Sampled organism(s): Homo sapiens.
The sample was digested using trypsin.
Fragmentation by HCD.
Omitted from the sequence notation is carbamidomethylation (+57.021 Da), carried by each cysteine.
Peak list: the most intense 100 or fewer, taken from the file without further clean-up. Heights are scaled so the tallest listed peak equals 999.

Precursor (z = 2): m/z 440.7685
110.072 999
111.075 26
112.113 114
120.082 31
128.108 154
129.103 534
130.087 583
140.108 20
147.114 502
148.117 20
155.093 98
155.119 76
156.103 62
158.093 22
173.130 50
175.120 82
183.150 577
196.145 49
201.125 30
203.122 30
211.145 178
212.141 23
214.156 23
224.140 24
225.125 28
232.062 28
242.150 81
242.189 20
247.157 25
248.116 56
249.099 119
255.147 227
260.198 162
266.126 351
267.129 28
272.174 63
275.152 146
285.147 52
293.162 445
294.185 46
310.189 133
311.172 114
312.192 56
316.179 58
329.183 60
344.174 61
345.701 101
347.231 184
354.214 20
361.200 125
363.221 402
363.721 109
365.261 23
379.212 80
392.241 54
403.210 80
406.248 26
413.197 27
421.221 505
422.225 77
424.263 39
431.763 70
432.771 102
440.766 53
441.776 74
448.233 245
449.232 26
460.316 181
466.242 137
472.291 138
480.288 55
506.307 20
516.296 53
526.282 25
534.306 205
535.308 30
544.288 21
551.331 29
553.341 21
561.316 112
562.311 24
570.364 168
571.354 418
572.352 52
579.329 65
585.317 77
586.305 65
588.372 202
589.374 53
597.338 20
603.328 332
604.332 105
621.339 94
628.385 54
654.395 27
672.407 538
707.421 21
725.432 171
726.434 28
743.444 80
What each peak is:
147.114 y1 +K
260.198 y2 +L
347.231 y3 +S
460.316 y4 +L
588.372 y5 +Q
725.432 y6 +H
363.221 y6²⁺
156.103 b1 +[Acetyl]-L
293.162 b2 +H
421.221 b3 +Q
534.306 b4 +L
621.339 b5 +S
311.172 b5²⁺
129.103 y1-H2O
130.087 y1-NH3
242.189 y2-H2O
570.364 y5-H2O
571.354 y5-NH3
707.421 y6-H2O
354.214 y6-H2O²⁺
275.152 b2-H2O
403.210 b3-H2O
516.296 b4-H2O
603.328 b5-H2O
128.108 a1
431.763 parent-H2O²⁺
440.766 parent²⁺
173.130 LS-CO internal
201.125 LS internal
214.156 QL-CO internal
242.150 QL internal
266.126 HQ internal
329.183 QLS internal
379.212 HQL internal
466.242 HQLS internal
110.072 H immonium
111.075 H immonium+i
148.117 y1+i
267.129 HQ internal+i
363.721 y6²⁺+i
422.225 b3+i
535.308 b4+i
572.352 y5-NH3+i
589.374 y5+i
604.332 b5-H2O+i
726.434 y6+i
Best match: [Acetyl]-LHQLSLK [50%]; [Acetyl]-IHQLSIK [50%]
The I/L forms fit the peaks equally well.